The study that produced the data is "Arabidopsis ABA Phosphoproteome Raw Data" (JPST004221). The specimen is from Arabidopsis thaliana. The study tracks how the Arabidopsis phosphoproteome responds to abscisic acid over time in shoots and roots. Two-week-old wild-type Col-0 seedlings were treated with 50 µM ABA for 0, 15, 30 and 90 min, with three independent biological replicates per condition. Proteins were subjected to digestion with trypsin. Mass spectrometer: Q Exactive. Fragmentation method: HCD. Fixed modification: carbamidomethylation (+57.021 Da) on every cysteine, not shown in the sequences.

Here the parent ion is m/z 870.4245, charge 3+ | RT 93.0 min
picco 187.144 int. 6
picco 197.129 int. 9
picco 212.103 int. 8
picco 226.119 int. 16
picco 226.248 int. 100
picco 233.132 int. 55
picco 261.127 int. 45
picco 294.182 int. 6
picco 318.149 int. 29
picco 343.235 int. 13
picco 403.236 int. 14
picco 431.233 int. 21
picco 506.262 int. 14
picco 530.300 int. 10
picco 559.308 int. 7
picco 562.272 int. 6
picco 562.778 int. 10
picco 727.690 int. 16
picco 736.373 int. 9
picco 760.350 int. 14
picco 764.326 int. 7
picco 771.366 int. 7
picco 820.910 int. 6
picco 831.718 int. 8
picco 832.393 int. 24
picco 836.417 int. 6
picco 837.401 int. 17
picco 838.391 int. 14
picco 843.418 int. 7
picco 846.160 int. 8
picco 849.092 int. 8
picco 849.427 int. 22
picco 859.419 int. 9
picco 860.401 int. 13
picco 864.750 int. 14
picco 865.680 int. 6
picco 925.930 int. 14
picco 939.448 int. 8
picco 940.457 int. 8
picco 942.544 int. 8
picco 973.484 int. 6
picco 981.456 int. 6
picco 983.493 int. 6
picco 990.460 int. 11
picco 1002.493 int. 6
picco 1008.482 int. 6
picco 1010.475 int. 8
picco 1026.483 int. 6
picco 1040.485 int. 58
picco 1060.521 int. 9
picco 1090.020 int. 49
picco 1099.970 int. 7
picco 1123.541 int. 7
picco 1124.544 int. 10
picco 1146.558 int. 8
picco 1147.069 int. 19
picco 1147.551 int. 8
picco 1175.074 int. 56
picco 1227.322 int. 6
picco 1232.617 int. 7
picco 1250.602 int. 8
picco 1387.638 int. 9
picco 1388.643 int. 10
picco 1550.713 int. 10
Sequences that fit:
* M(+15.99)LGLVTQNSVYHW(+3.99)SIEGDSEPVK, probability 0.90
PTMs: oxidation on M1 and oxidation to kynurenine on W13
Chemical formula: C114H177N29O39S
Calculated mass: 2608.2479 Da
Mass error: +1.4 ppm
Protein: Clathrin heavy chain 2 (CHC2, Q0WLB5)
Precursor neutral mass: 2608.252 Da
Explained peaks:
picco 187.144 int. 6 ?
picco 197.129 int. 9 b2-64
picco 212.103 int. 8 ?
picco 226.119 int. 16 ?
picco 226.248 int. 100 ?
picco 233.132 int. 55 a2
picco 261.127 int. 45 b2
picco 294.182 int. 6 ?
picco 318.149 int. 29 b3
picco 343.235 int. 13 y3
picco 403.236 int. 14 a4
picco 431.233 int. 21 b4
picco 506.262 int. 14 ?
picco 530.300 int. 10 b5
picco 559.308 int. 7 y5
picco 562.272 int. 6 ?
picco 562.778 int. 10 ?
picco 727.690 int. 16 ?
picco 736.373 int. 9 ?
picco 760.350 int. 14 ?
picco 764.326 int. 7 ?
picco 771.366 int. 7 ?
picco 820.910 int. 6 ?
picco 831.718 int. 8 ?
picco 832.393 int. 24 ?
picco 836.417 int. 6 ?
picco 837.401 int. 17 ?
picco 838.391 int. 14 ?
picco 843.418 int. 7 ?
picco 846.160 int. 8 ?
picco 849.092 int. 8 precursor-64^3
picco 849.427 int. 22 precursor-64^3 iso1
picco 859.419 int. 9 ?
picco 860.401 int. 13 y8
picco 864.750 int. 14 precursor-17^3
picco 865.680 int. 6 ?
picco 925.930 int. 14 y16^2
picco 939.448 int. 8 ?
picco 940.457 int. 8 ?
picco 942.544 int. 8 ?
picco 973.484 int. 6 y9
picco 981.456 int. 6 y17-17^2
picco 983.493 int. 6 ?
picco 990.460 int. 11 ?
picco 1002.493 int. 6 ?
picco 1008.482 int. 6 ?
picco 1010.475 int. 8 ?
picco 1026.483 int. 6 ?
picco 1040.485 int. 58 y18^2
picco 1060.521 int. 9 y10
picco 1090.020 int. 49 y19^2
picco 1099.970 int. 7 ?
picco 1123.541 int. 7 ?
picco 1124.544 int. 10 ?
picco 1146.558 int. 8 y20^2
picco 1147.069 int. 19 y20^2 iso1
picco 1147.551 int. 8 ?
picco 1175.074 int. 56 y21^2
picco 1227.322 int. 6 ?
picco 1232.617 int. 7 ?
picco 1250.602 int. 8 y11
picco 1387.638 int. 9 y12
picco 1388.643 int. 10 y12 iso1
picco 1550.713 int. 10 y13